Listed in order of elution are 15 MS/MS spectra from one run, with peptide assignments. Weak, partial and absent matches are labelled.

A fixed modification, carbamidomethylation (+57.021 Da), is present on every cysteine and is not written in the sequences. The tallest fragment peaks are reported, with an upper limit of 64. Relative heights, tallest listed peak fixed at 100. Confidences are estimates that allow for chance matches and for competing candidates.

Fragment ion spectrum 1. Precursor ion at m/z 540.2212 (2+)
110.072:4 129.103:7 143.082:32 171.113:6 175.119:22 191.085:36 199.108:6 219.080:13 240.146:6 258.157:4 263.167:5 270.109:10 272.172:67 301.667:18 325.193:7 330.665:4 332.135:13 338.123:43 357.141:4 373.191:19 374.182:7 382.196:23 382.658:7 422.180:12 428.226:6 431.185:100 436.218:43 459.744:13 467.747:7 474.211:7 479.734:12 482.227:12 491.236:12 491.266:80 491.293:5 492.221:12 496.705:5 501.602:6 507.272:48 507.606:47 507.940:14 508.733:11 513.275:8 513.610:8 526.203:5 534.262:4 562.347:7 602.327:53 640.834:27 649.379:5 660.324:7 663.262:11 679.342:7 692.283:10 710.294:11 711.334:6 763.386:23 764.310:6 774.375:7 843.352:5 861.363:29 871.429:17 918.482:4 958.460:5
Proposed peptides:
1. SMPTHSS[Phospho]PR 85%
2. SMPTHS[Phospho]SPR 10%
Localization is not certain.
Mods: phosphorylation on S7 | Calculated monoisotopic mass: 1078.4267 Da
Peak labels (top candidate): 175.119 [y1], 272.172 [y2], 526.203 [y4], 663.262 [y5], 332.135 [y5++], 764.310 [y6], 382.658 [y6++], 861.363 [y7], 431.185 [y7++], 496.705 [y8++], 219.080 [b2], 428.226 [y4-H3PO4], 763.386 [y7-H3PO4], 843.352 [y7-H2O], 382.196 [y7-H3PO4++], 422.180 [y7-H2O++], 710.294 [b7-H3PO4], 191.085 [a2], 491.236 [parent-H3PO4++], 110.072 [immonium H]

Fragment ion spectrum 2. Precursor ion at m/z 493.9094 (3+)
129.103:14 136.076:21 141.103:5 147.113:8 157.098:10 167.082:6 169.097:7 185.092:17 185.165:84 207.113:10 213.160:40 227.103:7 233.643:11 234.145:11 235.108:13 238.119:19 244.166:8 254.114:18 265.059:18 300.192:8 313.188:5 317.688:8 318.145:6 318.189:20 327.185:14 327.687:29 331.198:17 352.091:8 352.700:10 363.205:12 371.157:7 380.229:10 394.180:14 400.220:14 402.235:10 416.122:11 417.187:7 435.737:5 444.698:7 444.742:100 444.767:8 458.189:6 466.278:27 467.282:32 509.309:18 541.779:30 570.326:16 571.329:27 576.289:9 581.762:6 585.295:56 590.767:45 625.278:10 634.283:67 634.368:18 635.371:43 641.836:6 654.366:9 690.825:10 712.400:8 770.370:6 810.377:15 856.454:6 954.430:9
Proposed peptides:
1. VLSPEGSPSKS[Phospho]PSK 95%
Mods: phosphorylation on S11 | Calculated monoisotopic mass: 1478.7018 Da
Peak labels: 147.113 [y1], 234.145 [y2], 331.198 [y3], 810.377 [y7], 954.430 [y9], 590.767 [y11++], 394.180 [y11+++], 634.283 [y12++], 690.825 [y13++], 213.160 [b2], 300.192 [b3], 129.103 [y1-H2O], 313.188 [y3-H2O], 157.098 [y3-H2O++], 400.220 [y4-H3PO4], 712.400 [y7-H3PO4], 856.454 [y9-H3PO4], 541.779 [y11-H3PO4++], 581.762 [y11-H2O++], 585.295 [y12-H3PO4++], 625.278 [y12-H2O++], 641.836 [y13-H3PO4++], 185.165 [a2], 167.082 [int SP-H2O], 185.092 [int SP], 227.103 [int PE], 265.059 [int S[Phospho]P], 352.091 [int S[Phospho]PS], 371.157 [int SPEG]

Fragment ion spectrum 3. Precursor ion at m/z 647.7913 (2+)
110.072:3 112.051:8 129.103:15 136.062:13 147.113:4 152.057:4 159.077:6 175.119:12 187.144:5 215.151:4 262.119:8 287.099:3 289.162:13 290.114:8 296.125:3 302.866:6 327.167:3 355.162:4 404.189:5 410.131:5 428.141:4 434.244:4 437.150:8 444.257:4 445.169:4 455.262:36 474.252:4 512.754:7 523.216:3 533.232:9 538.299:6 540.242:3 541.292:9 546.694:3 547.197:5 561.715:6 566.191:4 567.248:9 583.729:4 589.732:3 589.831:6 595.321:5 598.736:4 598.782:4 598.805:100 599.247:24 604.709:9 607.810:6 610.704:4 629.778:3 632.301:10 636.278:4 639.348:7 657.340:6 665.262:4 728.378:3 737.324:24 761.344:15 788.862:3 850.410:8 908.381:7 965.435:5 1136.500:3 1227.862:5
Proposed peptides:
1. GTGNDITT[Phospho]PPNK 99%
Mods: phosphorylation on T8 | Calculated monoisotopic mass: 1293.5602 Da
Peak labels: 147.113 [y1], 455.262 [y4], 636.278 [y5], 737.324 [y6], 850.410 [y7], 965.435 [y8], 540.242 [y9++], 1136.500 [y10], 159.077 [b2], 445.169 [b5], 129.103 [y1-H2O], 538.299 [y5-H3PO4], 639.348 [y6-H3PO4], 428.141 [b5-NH3], 598.805 [parent-H3PO4++], 287.099 [int GND]

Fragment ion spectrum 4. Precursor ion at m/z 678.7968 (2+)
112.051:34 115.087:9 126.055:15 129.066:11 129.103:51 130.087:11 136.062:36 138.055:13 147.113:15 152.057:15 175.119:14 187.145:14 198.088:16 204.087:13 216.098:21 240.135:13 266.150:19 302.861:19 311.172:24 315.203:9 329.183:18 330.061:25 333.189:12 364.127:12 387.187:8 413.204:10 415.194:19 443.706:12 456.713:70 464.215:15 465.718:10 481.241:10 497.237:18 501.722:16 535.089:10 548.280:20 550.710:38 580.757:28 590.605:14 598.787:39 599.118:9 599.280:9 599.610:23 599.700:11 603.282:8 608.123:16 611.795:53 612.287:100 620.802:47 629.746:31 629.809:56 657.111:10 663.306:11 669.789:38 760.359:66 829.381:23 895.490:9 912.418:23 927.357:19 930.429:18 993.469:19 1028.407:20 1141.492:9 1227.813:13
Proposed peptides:
1. QSLTS[Phospho]PDSQSAR 99%
Mods: phosphorylation on S5 | Calculated monoisotopic mass: 1355.5718 Da
Peak labels: 175.119 [y1], 333.189 [y3], 548.280 [y5], 663.306 [y6], 760.359 [y7], 927.357 [y8], 1028.407 [y9], 1141.492 [y10], 216.098 [b2], 329.183 [b3], 829.381 [y8-H3PO4], 415.194 [y8-H3PO4++], 930.429 [y9-H3PO4], 465.718 [y9-H3PO4++], 198.088 [b2-H2O], 311.172 [b3-H2O], 413.204 [b4-NH3], 629.809 [parent-H3PO4++], 669.789 [parent-H2O++]

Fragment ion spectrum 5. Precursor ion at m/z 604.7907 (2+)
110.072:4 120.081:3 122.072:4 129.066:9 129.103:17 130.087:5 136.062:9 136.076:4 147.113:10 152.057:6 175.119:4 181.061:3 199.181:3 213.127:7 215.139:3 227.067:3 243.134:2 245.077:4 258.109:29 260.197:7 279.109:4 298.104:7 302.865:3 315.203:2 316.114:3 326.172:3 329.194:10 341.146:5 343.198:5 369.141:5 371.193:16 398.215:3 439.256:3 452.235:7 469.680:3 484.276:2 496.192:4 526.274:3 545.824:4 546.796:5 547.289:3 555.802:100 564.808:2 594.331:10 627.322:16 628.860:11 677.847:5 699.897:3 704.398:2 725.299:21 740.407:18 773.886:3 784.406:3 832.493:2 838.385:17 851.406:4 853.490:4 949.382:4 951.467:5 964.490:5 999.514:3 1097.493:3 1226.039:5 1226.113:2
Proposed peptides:
1. GAEIITQS[Phospho]PGR 99%
Mods: phosphorylation on S8 | Calculated monoisotopic mass: 1207.5598 Da
Peak labels: 175.119 [y1], 329.194 [y3], 496.192 [y4], 725.299 [y6], 838.385 [y7], 951.467 [y8], 129.066 [b2], 258.109 [b3], 371.193 [b4], 484.276 [b5], 398.215 [y4-H3PO4], 526.274 [y5-H3PO4], 627.322 [y6-H3PO4], 740.407 [y7-H3PO4], 853.490 [y8-H3PO4], 343.198 [a4], 555.802 [parent-H3PO4++], 215.139 [int IT], 243.134 [int EI]

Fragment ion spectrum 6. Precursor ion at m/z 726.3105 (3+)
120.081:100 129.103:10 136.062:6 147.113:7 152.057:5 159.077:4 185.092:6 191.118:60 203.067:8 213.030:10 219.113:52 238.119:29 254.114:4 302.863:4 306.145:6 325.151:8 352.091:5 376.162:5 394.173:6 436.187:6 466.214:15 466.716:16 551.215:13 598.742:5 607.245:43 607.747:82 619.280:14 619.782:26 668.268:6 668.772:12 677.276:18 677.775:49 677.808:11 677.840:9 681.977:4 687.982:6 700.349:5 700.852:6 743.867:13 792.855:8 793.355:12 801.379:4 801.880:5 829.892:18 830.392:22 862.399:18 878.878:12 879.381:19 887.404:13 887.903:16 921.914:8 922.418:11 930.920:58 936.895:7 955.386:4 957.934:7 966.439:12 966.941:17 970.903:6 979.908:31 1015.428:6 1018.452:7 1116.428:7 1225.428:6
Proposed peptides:
1. FASDGDSGTCSPLRHS[Phospho]FQK 55%
2. FASDGDSGTCS[Phospho]PLRHSFQK 30%
Localization is not certain.
Peak labels (top candidate): 147.113 [y1], 792.855 [y13++], 878.878 [y15++], 979.908 [y17++], 1015.428 [y18++], 219.113 [b2], 306.145 [b3], 129.103 [y1-H2O], 700.349 [y12-H3PO4++], 743.867 [y13-H3PO4++], 801.379 [y14-H3PO4++], 829.892 [y15-H3PO4++], 887.404 [y16-H3PO4++], 930.920 [y17-H3PO4++], 970.903 [y17-H2O++], 966.439 [y18-H3PO4++], 191.118 [a2], 120.081 [immonium F], 700.852 [y12-H3PO4++ iso1], 793.355 [y13++ iso1], 801.880 [y14-H3PO4++ iso1], 830.392 [y15-H3PO4++ iso1], 879.381 [y15++ iso1], 887.903 [y16-H3PO4++ iso1], 966.941 [y18-H3PO4++ iso1]

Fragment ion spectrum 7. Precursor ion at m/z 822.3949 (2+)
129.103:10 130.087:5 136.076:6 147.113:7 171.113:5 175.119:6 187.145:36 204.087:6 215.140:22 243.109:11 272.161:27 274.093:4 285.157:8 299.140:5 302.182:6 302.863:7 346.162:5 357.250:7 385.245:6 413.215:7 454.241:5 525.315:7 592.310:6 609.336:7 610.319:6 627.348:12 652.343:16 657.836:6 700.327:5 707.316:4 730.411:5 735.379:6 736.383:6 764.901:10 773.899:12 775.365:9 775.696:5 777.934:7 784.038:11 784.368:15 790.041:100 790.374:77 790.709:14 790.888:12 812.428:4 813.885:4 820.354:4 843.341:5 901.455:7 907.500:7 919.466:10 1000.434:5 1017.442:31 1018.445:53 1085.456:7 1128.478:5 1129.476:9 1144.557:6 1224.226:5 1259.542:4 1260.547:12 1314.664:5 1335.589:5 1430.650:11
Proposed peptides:
1. TIGLNQPST[Phospho]PTHAAGV 85%
2. TIGLNQPS[Phospho]TPTHAAGV 5%
Localization is not certain.
Mods: phosphorylation on T9 | Calculated monoisotopic mass: 1642.7716 Da
Peak labels (top candidate): 454.241 [y5], 652.343 [y7], 1017.442 [y10], 1259.542 [y12], 215.140 [b2], 272.161 [b3], 385.245 [b4], 627.348 [b6], 735.379 [y8-H3PO4], 919.466 [y10-H3PO4], 1128.478 [y11-NH3], 609.336 [b6-H2O], 610.319 [b6-NH3], 187.145 [a2], 357.250 [a4], 813.885 [parent-NH3++], 285.157 [int GLN], 413.215 [int GLNQ]

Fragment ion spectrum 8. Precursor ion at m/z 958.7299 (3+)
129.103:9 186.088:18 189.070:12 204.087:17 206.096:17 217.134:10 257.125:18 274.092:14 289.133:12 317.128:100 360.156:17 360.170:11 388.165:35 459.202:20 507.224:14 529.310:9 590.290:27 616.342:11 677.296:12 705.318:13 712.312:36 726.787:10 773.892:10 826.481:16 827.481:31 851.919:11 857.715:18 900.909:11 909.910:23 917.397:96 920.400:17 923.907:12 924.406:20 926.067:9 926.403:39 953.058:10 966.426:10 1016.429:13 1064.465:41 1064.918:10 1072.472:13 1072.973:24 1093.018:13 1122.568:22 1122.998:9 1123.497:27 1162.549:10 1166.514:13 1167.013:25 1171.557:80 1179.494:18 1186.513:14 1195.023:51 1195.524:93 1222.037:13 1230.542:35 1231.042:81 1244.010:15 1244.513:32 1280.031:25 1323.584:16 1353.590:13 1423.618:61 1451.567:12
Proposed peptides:
1. MGQAGSTIS[Phospho]N[Deamidated]SHAQPFDFPDDNQNSK 80%
2. MGQAGSTIS[Phospho]NSHAQ[Deamidated]PFDFPDDNQNSK 10%
Peak labels (top candidate): 590.290 [y5], 705.318 [y6], 917.397 [y8], 459.202 [y8++], 1064.465 [y9], 1179.494 [y10], 1423.618 [y12], 712.312 [y12++], 923.907 [y16++], 1064.918 [y18++], 1244.010 [y22++], 189.070 [b2], 317.128 [b3], 388.165 [b4], 1451.567 [b14], 129.103 [y1-H2O], 1072.472 [y19-H3PO4++], 1122.998 [y20-H3PO4++], 1166.514 [y21-H3PO4++], 1195.023 [y22-H3PO4++], 1230.542 [y23-H3PO4++], 1353.590 [b14-H3PO4], 677.296 [b14-H3PO4++], 289.133 [a3], 360.170 [a4], 926.067 [parent-H3PO4+++], 953.058 [parent-NH3+++], 186.088 [int GQ], 257.125 [int GQA], 360.156 [int PFD], 507.224 [int PFDF], 924.406 [y16++ iso1], 1072.973 [y19-H3PO4++ iso1], 1167.013 [y21-H3PO4++ iso1], 1195.524 [y22-H3PO4++ iso1], 1231.042 [y23-H3PO4++ iso1], 1244.513 [y22++ iso1]

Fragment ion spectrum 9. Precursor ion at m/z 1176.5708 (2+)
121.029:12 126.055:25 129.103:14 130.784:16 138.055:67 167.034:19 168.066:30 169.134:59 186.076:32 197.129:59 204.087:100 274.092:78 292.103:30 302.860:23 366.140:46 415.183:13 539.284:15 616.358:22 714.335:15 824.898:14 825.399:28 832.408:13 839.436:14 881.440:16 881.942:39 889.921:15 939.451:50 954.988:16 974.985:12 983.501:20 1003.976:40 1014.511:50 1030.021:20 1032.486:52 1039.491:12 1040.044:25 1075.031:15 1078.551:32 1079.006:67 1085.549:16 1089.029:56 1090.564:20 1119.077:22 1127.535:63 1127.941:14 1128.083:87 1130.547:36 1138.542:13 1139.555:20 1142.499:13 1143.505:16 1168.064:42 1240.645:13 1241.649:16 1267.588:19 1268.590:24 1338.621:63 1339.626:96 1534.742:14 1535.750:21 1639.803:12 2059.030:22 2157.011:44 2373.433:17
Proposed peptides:
1. VPPPRS[Phospho]PQAQEAPVNIDEGLTG 90%
Mods: phosphorylation on S6 | Calculated monoisotopic mass: 2351.1159 Da
Peak labels: 1014.511 [y10], 1085.549 [y11], 197.129 [b2], 714.335 [b6], 939.451 [b8], 1138.542 [b10], 1267.588 [b11], 1338.621 [b12], 1534.742 [b14], 824.898 [b15++], 881.440 [b16++], 616.358 [b6-H3PO4], 1240.645 [b12-H3PO4], 1130.547 [b21-NH3++], 169.134 [a2], 1168.064 [parent-NH3++], 415.183 [int IDEG], 539.284 [int PVNID], 1241.649 [b12-H3PO4 iso1], 1268.590 [b11 iso1], 1339.626 [b12 iso1], 1535.750 [b14 iso1]

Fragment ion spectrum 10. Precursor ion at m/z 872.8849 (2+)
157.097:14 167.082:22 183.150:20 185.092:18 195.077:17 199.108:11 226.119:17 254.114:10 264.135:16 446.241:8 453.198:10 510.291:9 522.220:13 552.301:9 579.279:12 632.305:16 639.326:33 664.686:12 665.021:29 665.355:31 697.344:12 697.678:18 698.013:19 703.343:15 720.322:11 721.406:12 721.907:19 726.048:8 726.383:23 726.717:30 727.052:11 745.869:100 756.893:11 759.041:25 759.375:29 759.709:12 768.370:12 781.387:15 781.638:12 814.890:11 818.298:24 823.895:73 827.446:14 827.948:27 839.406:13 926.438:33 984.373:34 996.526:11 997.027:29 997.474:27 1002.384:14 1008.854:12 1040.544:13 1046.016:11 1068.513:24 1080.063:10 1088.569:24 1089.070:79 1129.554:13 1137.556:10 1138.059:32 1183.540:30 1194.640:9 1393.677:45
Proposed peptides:
1. SS[Phospho]PPIDAASAEPYGFR 60%
2. S[Phospho]SPPIDAASAEPYGFR 35%
Localization is not certain.
Peak labels (top candidate): 639.326 [y5], 768.370 [y6], 839.406 [y7], 926.438 [y8], 997.474 [y9], 1068.513 [y10], 1183.540 [y11], 1393.677 [y13], 697.344 [y13++], 745.869 [y14++], 254.114 [b3-H3PO4], 579.279 [b6-H3PO4], 823.895 [parent-H3PO4++]

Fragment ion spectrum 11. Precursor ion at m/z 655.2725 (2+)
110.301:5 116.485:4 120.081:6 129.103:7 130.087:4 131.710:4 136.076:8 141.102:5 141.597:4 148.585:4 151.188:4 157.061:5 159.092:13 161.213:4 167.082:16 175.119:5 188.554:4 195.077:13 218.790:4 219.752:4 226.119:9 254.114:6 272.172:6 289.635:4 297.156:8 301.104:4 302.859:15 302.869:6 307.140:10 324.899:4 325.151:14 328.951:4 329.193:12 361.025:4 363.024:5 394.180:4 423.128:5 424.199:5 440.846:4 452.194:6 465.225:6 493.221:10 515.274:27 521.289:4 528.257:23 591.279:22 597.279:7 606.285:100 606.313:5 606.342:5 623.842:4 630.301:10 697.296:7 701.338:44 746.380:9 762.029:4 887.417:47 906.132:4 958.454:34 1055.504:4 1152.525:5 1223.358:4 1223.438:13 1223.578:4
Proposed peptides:
1. SS[Phospho]PAWADWGPR 80%
2. S[Phospho]SPAWADWGPR 15%
Localization is not certain.
Peak labels (top candidate): 175.119 [y1], 272.172 [y2], 329.193 [y3], 515.274 [y4], 630.301 [y5], 701.338 [y6], 887.417 [y7], 958.454 [y8], 1055.504 [y9], 528.257 [y9++], 423.128 [b4], 307.140 [y5-NH3++], 157.061 [b2-H3PO4], 254.114 [b3-H3PO4], 325.151 [b4-H3PO4], 697.296 [b7-H3PO4], 606.285 [parent-H3PO4++], 159.092 [immonium W]

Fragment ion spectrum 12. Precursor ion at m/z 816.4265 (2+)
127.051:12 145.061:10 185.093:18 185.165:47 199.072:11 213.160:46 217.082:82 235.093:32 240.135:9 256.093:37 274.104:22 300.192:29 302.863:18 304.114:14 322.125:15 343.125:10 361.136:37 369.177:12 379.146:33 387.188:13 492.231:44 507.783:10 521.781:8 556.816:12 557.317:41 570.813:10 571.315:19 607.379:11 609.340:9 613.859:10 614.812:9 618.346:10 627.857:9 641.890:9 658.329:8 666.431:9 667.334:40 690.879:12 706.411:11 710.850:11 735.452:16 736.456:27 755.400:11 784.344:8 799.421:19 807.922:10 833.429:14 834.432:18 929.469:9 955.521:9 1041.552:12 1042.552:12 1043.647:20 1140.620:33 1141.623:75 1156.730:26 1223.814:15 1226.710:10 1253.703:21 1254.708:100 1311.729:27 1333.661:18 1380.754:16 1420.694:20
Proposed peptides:
1. VLSPLRS[Phospho]PPLIGSES 80%
2. VLS[Phospho]PLRSPPLIGSES 15%
Localization is not certain.
Peak labels (top candidate): 235.093 [y2], 322.125 [y3], 379.146 [y4], 492.231 [y5], 799.421 [y8], 213.160 [b2], 300.192 [b3], 666.431 [b6], 833.429 [b7], 1140.620 [b10], 570.813 [b10++], 1253.703 [b11], 217.082 [y2-H2O], 304.114 [y3-H2O], 361.136 [y4-H2O], 735.452 [b7-H3PO4], 618.346 [b11-H2O++], 185.165 [a2], 127.051 [int GS-H2O], 145.061 [int GS], 185.093 [int SP], 256.093 [int GSE-H2O], 274.104 [int GSE], 387.188 [int IGSE]

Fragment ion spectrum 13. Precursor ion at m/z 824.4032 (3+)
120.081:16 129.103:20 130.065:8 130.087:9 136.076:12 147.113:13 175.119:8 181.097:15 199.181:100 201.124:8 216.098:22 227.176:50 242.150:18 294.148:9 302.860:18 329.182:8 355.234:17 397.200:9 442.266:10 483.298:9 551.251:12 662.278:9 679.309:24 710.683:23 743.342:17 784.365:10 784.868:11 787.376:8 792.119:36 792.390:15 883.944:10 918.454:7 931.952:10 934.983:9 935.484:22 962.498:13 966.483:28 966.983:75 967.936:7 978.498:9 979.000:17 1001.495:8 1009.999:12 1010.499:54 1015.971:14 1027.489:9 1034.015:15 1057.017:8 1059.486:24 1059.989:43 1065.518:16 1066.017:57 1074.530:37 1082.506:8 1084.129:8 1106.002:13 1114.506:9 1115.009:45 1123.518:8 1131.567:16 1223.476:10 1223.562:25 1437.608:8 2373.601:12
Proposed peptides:
1. ILQSPS[Phospho]FREELEGLIQEQM[Oxidation]K 90%
Mods: phosphorylation on S6 and oxidation on M19 | Calculated monoisotopic mass: 2470.1815 Da
Peak labels: 147.113 [y1], 294.148 [y2], 551.251 [y4], 679.309 [y5], 792.390 [y6], 962.498 [y8], 227.176 [b2], 355.234 [b3], 442.266 [b4], 129.103 [y1-H2O], 130.087 [y1-NH3], 662.278 [y5-NH3], 966.483 [y16-H3PO4++], 1009.999 [y17-H3PO4++], 1114.506 [y18-NH3++], 199.181 [a2], 329.182 [int LQS], 120.081 [immonium F]

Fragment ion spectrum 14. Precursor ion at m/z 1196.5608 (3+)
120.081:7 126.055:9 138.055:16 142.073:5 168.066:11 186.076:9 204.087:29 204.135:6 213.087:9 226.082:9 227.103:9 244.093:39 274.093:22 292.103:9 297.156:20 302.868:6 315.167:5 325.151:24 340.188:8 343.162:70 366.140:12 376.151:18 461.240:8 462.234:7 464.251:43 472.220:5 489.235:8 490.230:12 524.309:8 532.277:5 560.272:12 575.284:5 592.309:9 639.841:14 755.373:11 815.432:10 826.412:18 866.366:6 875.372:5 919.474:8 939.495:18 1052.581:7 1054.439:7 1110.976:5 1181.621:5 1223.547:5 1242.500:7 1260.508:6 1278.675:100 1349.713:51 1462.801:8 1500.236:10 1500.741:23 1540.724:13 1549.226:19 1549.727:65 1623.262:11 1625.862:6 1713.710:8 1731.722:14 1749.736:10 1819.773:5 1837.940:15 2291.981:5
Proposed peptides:
1. ENVFPGT[Phospho]TTRTFCGTPDYIAPEIIAYQPYGK picked at isotope +1 30%
2. ENVFPGTT[Phospho]TRTFCGTPDYIAPEIIAYQPYGK picked at isotope +1 25%
3. ENVFPGTTT[Phospho]RTFCGTPDYIAPEIIAYQPYGK picked at isotope +1 20%
4. ENVFPGTTTRT[Phospho]FCGTPDYIAPEIIAYQPYGK picked at isotope +1 20%
Localization is not certain.
Peak labels (top candidate): 204.135 [y2], 464.251 [y4], 592.309 [y5], 755.373 [y6], 826.412 [y7], 939.495 [y8], 1052.581 [y9], 1181.621 [y10], 1278.675 [y11], 639.841 [y11++], 1349.713 [y12], 1462.801 [y13], 1625.862 [y14], 1837.940 [y16], 919.474 [y16++], 1549.226 [y27++], 244.093 [b2], 343.162 [b3], 490.230 [b4], 1749.736 [b15], 875.372 [b15++], 575.284 [y5-NH3], 1500.236 [y27-H3PO4++], 1540.724 [y27-NH3++], 226.082 [b2-H2O], 325.151 [b3-H2O], 472.220 [b4-H2O], 1731.722 [b15-H2O], 866.366 [b15-H2O++], 1110.976 [b19-NH3++], 2291.981 [b20-NH3], 315.167 [a3], 462.234 [a4], 213.087 [int PD], 227.103 [int PE], 340.188 [int PEI], 376.151 [int PDY], 489.235 [int PDYI], 524.309 [int PEIIA], 560.272 [int PDYIA], 120.081 [immonium F], 1500.741 [y27-H3PO4++ iso1], 1549.727 [y27++ iso1]

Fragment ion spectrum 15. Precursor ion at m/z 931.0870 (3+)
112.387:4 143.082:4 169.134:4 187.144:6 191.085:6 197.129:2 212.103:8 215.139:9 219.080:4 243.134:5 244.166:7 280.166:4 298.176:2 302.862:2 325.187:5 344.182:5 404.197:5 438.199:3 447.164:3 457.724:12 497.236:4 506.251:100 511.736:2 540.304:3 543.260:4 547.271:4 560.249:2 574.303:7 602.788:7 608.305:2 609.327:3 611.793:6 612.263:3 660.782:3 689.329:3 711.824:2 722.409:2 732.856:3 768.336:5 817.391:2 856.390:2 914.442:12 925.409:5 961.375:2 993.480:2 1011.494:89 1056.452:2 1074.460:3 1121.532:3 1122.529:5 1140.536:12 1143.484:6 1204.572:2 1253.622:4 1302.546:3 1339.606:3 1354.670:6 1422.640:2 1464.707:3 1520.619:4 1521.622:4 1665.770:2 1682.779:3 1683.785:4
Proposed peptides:
1. SMPNLGDDMLS[Phospho]PVTLEPPQN[Deamidated]GLCPK 90%
Mods: phosphorylation on S11 and deamidation on N20 | Calculated monoisotopic mass: 2790.2316 Da
Peak labels: 244.166 [y2], 404.197 [y3], 574.303 [y5], 689.329 [y6], 817.391 [y7], 914.442 [y8], 457.724 [y8++], 1011.494 [y9], 506.251 [y9++], 1140.536 [y10], 1253.622 [y11], 1354.670 [y12], 219.080 [b2], 543.260 [b5], 961.375 [b9], 1074.460 [b10], 1122.529 [y10-H2O], 1056.452 [b10-H2O], 1143.484 [b11-H3PO4], 1339.606 [b13-H3PO4], 1520.619 [b14-H2O], 1682.779 [b16-H3PO4], 191.085 [a2], 925.409 [parent-NH3+++], 169.134 [int PV-CO], 187.144 [int TL-CO], 197.129 [int PV], 212.103 [int PN], 215.139 [int TL], 243.134 [int LE], 280.166 [int PVT-H2O], 298.176 [int PVT], 325.187 [int PNL], 344.182 [int TLE], 438.199 [int PPQN[Deamidated]], 497.236 [int PNLGD], 540.304 [int PVTLE], 608.305 [int PPQN[Deamidated]GL], 612.263 [int PNLGDD], 1521.622 [b14-H2O iso1], 1683.785 [b16-H3PO4 iso1]

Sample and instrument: Source species: Homo sapiens. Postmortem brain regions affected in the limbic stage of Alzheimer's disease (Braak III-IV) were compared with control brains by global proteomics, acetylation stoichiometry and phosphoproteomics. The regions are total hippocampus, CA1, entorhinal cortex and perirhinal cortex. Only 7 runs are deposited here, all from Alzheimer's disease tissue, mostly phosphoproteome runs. Peptides were generated by digestion with trypsin. Data were collected with HCD fragmentation on Q Exactive HF.